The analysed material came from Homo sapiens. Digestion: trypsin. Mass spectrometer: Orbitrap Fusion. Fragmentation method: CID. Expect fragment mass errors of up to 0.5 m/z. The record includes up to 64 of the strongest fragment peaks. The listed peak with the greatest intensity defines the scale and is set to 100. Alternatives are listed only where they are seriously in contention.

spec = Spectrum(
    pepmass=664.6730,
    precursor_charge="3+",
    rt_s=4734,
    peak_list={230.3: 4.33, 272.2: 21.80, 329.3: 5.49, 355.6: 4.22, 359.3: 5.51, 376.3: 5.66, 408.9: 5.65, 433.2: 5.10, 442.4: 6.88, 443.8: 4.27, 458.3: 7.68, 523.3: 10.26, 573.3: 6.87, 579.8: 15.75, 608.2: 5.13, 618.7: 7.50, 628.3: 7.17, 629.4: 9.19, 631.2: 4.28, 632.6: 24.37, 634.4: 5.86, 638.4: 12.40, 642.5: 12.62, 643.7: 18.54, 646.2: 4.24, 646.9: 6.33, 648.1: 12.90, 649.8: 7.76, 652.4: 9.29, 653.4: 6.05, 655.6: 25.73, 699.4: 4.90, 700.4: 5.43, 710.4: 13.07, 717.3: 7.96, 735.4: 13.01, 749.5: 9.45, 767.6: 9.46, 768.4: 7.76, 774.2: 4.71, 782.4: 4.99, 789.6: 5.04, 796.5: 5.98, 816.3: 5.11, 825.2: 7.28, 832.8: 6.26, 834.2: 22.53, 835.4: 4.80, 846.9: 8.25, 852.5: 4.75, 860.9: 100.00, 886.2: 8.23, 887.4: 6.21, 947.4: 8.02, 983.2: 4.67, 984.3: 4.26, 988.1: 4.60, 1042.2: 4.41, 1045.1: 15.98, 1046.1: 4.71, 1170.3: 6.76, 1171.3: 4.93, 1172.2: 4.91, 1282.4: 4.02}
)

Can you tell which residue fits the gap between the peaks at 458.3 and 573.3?
The distance between the peaks is 115.0, which fits the residue mass of aspartate (D), 115.0.

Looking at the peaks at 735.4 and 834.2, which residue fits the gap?
A residue mass of 99.1, that of valine (V), matches the observed gap of 98.8.

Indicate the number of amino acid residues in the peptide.
16 residues long.

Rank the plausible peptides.
[TMT6plex]-VASFTVIGYDHDGEPR, probability 99%

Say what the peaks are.
272.2 is y2, 458.3 is y4, 573.3 is y5, 355.6 is y6^2+, 825.2 is y7, 523.3 is y9^2+, 579.8 is y10^2+, 629.4 is y11^2+, 329.3 is b1, 634.4 is b4, 735.4 is b5, 834.2 is b6, 947.4 is b7, 767.6 is b12^2+, 796.5 is b13^2+, 860.9 is b14^2+, 717.3 is b5-H2O, 710.4 is y6 or b11^2+, 835.4 is b6 iso1

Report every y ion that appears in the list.
y2, y4, y5, y6, y7, y9, y10 and y11.